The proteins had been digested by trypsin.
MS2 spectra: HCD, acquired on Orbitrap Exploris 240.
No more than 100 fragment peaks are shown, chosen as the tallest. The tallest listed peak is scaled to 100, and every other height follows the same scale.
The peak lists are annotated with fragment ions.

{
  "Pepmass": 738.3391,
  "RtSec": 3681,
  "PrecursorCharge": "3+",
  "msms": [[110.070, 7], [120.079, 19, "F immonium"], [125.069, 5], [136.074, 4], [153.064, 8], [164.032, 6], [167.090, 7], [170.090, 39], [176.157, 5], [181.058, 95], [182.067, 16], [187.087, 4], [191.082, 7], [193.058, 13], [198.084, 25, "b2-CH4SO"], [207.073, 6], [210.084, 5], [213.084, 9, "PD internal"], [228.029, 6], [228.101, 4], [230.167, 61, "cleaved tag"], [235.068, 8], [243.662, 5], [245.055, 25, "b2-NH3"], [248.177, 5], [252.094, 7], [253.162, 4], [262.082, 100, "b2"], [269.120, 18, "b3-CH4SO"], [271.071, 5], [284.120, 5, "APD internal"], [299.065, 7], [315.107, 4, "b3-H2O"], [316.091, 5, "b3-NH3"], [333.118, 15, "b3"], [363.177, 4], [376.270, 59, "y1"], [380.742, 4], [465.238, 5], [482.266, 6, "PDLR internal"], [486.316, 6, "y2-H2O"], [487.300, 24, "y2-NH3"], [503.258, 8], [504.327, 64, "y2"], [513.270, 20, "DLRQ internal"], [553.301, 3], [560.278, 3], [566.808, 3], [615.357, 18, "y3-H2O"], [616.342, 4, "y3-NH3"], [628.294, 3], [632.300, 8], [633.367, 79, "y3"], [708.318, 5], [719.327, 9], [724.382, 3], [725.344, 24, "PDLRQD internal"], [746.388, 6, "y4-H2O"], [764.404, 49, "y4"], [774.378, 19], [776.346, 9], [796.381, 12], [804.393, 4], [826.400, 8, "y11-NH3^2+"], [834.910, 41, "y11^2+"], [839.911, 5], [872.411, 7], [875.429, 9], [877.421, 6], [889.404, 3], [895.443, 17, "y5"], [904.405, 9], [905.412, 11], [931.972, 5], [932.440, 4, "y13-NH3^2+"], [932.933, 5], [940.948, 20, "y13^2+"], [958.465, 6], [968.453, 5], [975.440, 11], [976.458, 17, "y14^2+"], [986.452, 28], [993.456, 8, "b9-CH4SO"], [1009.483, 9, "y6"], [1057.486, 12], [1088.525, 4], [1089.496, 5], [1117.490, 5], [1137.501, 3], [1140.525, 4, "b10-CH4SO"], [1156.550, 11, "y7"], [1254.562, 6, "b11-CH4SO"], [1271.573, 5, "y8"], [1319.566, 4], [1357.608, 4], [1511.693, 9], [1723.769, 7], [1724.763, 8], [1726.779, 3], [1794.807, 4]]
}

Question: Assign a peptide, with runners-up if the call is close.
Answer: {"NM[Oxidation]APDLRQDFNMMEQK[TMT6plex]": "99%"}

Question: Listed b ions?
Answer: b2 and b3.